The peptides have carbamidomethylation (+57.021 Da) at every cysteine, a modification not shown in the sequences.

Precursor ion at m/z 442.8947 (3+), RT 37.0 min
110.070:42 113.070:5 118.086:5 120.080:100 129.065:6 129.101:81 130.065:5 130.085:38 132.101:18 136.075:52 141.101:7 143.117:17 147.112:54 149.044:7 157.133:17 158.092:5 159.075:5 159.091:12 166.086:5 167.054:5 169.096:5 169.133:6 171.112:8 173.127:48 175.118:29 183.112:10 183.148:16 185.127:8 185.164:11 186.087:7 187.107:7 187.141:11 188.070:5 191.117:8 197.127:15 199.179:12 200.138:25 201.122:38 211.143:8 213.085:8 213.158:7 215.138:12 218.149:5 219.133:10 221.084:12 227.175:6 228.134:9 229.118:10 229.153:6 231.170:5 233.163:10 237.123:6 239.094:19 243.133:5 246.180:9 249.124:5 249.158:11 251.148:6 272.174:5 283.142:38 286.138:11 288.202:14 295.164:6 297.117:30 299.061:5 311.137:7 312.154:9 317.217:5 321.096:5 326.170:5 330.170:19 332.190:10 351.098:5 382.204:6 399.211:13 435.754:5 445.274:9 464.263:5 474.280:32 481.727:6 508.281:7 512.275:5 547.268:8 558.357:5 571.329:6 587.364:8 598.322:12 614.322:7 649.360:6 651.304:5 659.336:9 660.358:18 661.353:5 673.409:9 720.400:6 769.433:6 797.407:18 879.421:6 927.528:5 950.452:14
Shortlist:
1) MGDLLHLDDAVK, 0.99
Mods: none
Elemental formula: C57H95N15O19S
Monoisotopic mass: 1325.6649 Da
Share of listed intensity explained: 23%
Fragment ions:
mz,ion
110.070,immonium H
129.101,y1-18
130.085,y1-17
147.112,y1
229.153,y2-17
246.180,y2
317.217,y3
399.211,y7^2+
547.268,y5
598.322,y11^2+
660.358,y6
797.407,y7

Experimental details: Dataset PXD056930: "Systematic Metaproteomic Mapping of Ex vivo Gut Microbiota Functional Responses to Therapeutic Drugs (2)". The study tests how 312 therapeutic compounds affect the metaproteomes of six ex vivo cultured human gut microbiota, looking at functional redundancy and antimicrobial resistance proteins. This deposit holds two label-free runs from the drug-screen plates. Recorded for this sample: organism: human gut metagenome; material: feces (ex vivo cultured gut microbiota). Proteins were cut into peptides with trypsin. Acquisition details: instrument Orbitrap Exploris 480, fragmentation HCD.